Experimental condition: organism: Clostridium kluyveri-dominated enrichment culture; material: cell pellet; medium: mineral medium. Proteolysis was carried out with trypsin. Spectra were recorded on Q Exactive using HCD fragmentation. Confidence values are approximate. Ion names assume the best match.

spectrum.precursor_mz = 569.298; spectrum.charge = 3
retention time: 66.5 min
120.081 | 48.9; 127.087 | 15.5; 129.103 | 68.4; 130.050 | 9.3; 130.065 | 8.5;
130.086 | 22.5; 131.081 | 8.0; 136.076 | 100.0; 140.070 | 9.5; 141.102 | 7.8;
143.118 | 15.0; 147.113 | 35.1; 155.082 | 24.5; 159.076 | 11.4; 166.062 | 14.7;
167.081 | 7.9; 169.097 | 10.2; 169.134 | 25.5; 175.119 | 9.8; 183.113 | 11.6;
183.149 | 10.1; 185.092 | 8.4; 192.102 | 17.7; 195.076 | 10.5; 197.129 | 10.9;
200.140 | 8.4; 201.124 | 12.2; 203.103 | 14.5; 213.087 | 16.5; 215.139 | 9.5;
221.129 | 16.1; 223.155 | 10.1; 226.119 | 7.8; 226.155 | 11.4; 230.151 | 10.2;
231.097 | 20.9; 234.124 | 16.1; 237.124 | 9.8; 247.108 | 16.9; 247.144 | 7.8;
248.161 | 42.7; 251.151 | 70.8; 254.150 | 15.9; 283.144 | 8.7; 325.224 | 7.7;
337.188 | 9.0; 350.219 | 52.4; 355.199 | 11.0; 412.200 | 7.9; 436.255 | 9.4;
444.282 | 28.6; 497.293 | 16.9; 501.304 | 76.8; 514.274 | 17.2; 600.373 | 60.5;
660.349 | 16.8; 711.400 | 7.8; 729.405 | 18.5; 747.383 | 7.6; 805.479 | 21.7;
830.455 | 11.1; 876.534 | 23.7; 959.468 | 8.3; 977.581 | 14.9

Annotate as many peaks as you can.
147.113,y1 +K
248.161,y2 +T
444.282,y4 +PV
501.304,y5 +G
600.373,y6 +V
830.455,y8 +TE
251.151,b2 +LH
350.219,b3 +V
660.349,b5 +FY
747.383,b6 +S
129.103,y1-H2O
130.086,y1-NH3
230.151,y2-H2O
711.400,y7-H2O
959.468,b8-H2O
223.155,a2
127.087,int. GP-CO
155.082,int. GP
169.134,int. PV-CO
183.113,int. VT-H2O
197.129,int. PV
201.124,int. VT
203.103,int. ET-CO
213.087,int. ET-H2O
231.097,int. ET
247.144,int. VF
254.150,int. VGP
355.199,int. GPVT
120.081,immonium F
136.076,immonium Y

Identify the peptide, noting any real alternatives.
1) LHVFYSETEVGPVTK, probability 99%

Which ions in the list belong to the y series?
y1, y2, y4, y5, y6 and y8.

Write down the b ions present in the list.
b2, b3, b5 and b6.

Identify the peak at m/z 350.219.
The m/z 350.219 peak is b3, meaning the first 3 residues (LHV), charge 1+.

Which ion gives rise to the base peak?
The m/z 136.076 peak is immonium Y, meaning the immonium ion of tyrosine.